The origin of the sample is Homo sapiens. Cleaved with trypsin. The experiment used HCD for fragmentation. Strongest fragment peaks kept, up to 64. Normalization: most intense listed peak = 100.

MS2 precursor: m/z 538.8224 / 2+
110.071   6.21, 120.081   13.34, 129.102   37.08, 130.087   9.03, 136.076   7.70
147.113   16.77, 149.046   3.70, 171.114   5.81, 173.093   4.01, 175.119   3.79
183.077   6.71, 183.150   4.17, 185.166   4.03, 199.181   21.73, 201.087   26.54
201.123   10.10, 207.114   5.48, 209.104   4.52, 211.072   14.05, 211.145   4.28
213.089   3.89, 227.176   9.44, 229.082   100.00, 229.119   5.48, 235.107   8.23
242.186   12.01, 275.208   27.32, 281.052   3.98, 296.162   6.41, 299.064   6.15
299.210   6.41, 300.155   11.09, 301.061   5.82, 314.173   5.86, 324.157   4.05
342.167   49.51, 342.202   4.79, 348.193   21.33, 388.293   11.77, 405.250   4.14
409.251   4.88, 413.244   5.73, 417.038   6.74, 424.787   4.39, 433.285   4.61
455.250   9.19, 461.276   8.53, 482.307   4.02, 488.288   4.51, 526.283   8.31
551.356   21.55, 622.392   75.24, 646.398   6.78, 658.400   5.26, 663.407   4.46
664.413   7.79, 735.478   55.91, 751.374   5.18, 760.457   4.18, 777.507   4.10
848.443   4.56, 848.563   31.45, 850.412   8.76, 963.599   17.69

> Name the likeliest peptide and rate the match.
1. [+42.0106]-ADLIAYLKK (0.99)

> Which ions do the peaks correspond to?
147.113 y1, 275.208 y2, 388.293 y3, 551.356 y4, 622.392 y5, 735.478 y6, 848.563 y7, 424.787 y7^2, 229.082 b2, 342.167 b3, 455.250 b4, 526.283 b5, 129.102 y1-H2O, 130.087 y1-NH3, 211.072 b2-H2O, 324.157 b3-H2O, 201.087 a2, 314.173 a3, 199.181 internal-LI-CO, 201.123 internal-DL-CO, 207.114 internal-AY-CO, 227.176 internal-LI, 229.119 internal-DL, 235.107 internal-AY, 242.186 internal-LK, 342.202 internal-DLI, 348.193 internal-IAY, 405.250 internal-YLK, 413.244 internal-DLIA, 461.276 internal-LIAY, 136.076 Imm-Y

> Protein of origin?
Cytochrome c (CYCS, P99999), residues 93 to 101.

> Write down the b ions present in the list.
b2, b3, b4 and b5.

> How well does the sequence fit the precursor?
theoretical_mz=538.8211; error=+2.3 ppm.